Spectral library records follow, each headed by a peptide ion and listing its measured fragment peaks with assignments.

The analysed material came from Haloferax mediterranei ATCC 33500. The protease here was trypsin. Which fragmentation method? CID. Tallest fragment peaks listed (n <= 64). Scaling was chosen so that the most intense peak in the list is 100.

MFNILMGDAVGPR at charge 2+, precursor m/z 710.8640
70.064 31 Imm-P
74.060 37
86.095 96 Imm-L/I
102.055 56
104.051 32 Imm-M
127.083 39
129.100 41
145.062 28
147.076 34
158.091 44 y1-NH3
175.115 34
200.138 43
201.123 54
215.139 35
217.079 31
233.128 34
262.116 46
263.137 44
285.134 40
287.134 38
288.109 41
309.131 32
321.146 41
329.197 38 y3
381.158 32
393.158 89 b3
409.146 33
423.670 32
425.234 31
432.203 40
447.719 41
478.245 94
499.301 32 y5
506.250 45 b4
565.276 35
604.816 32
619.330 35 b5
645.323 41
651.756 77
652.270 69
654.258 35
657.348 29
665.115 41
666.485 41
666.767 39
671.345 71 y7
671.887 39
674.013 38
675.000 37
680.897 41
689.285 46
694.753 34
699.231 29
699.325 43
784.038 30
799.366 41
802.382 100 y8
835.963 31
858.064 36
915.475 83 y9
916.462 37
980.426 38
1006.479 31
1014.983 35
Certainty: firm, 99%

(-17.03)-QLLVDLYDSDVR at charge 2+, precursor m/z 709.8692
72.081 80 Imm-V
86.096 84 Imm-L/I
127.083 17
141.144 10
143.115 9
158.154 18
159.077 9
167.088 11
175.115 14 y1
178.039 9
183.147 19
185.164 40
187.104 14
214.118 18
218.132 15
224.102 13
225.126 19 b2
241.133 14
274.184 20 y2
305.176 12
310.204 10
311.294 12
328.185 48 LVD internal
338.205 100 b3
346.167 17
361.716 13
368.126 9
409.553 9
437.272 14 b4
476.242 19 y4
495.305 11
512.790 11
541.246 10
552.304 15 b5
554.302 9
571.143 12
578.340 11
591.271 30 y5
599.589 13
603.240 9
635.011 14
648.271 11
657.274 15
660.004 10
662.319 10
665.779 10
692.851 10
702.152 15
748.909 9
754.334 88 y6
796.352 10
827.421 10
847.416 9
850.403 9 y7-NH3
867.419 9 y7
868.412 11
908.066 10
912.403 17
916.356 9
921.425 9
943.446 11
982.447 66 y8
1006.962 10
1146.458 10
Certainty: good, 90%

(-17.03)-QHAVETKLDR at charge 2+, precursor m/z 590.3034
110.070 24 Imm-H
129.099 47
143.115 28
157.100 17
170.047 30
175.118 100 y1
176.118 18
204.076 30
221.104 41 a2
229.117 29
239.115 12
249.097 71 b2
255.108 29
286.120 22
292.138 15 a3
300.129 30
331.196 47
403.199 13
406.119 12
419.214 50
420.198 23
421.163 15
439.903 25
439.972 12
440.207 22
448.748 20
468.219 18
469.214 24
474.218 15
481.237 16
489.134 14
495.092 36
495.136 18
495.751 29
501.456 36
517.761 19
524.692 15
531.258 34
531.325 20 y4
531.743 23
540.259 35
546.268 14
548.242 99 b5
556.115 12
558.640 48
580.797 15
581.299 56 prec-H2O 2+
581.678 31
581.721 25
582.289 21
623.317 15
632.363 79 y5
649.204 17
700.331 41
705.671 49
705.722 12
761.420 27 y6
763.802 12
777.374 14 b7
818.400 26
931.499 28
962.445 12
1005.517 55 b9
1006.433 15
Certainty: good, 90%